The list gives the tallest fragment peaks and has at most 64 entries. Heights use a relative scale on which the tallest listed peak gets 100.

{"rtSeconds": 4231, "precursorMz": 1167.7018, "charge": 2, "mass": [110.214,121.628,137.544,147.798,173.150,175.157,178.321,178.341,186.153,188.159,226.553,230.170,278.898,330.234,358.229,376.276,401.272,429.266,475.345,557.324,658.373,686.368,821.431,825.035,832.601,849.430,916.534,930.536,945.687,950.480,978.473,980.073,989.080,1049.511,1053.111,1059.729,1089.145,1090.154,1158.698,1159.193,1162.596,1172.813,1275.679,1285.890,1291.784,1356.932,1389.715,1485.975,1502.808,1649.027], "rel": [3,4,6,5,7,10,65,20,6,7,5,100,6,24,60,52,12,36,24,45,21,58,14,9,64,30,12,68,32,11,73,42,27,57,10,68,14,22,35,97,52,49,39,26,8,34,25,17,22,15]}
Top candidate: (tmt)-QAQEYEALLNIK(tmt)VK(tmt) - confident, 99%
Mods: a TMT 6/10/11-plex tag on the N-terminus, a TMT 6/10/11-plex tag on K12 and a TMT 6/10/11-plex tag on K14 | Chemical formula: C98[13C]12H183N22[15N]3O29 | Theoretical neutral mass: 2333.3927 Da | Mass error: -1.6 ppm | Share of listed intensity explained: 84% | Bonds covered: 13 of 13 | Protein: Keratin, type I cytoskeletal 18 (KRT18, P05783) | Location: 359-372
Ion assignments: 230.170 is whole tag, 330.234 is a1, 358.229 is b1, 376.276 is y1, 401.272 is a2, 429.266 is b2, 475.345 is y2, 557.324 is b3, 658.373 is a4, 686.368 is b4, 821.431 is a5, 832.601 is y3, 849.430 is b5, 930.536 is b12(2+), 945.687 is y4, 950.480 is a6, 978.473 is b6, 980.073 is b13(2+), 1049.511 is b7, 1059.729 is y5, 1158.698 is p-18(2+), 1159.193 is p-17(2+), 1162.596 is b8, 1172.813 is y6, 1275.679 is b9, 1285.890 is y7, 1356.932 is y8, 1389.715 is b10, 1485.975 is y9, 1502.808 is b11, 1649.027 is y10

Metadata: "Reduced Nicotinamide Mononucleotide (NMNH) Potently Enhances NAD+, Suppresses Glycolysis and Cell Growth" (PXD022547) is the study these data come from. The origin of the sample is Homo sapiens. Conditions of this sample: material: cultured cells. Cleavage enzyme: trypsin. Acquired on Orbitrap Fusion Lumos with HCD.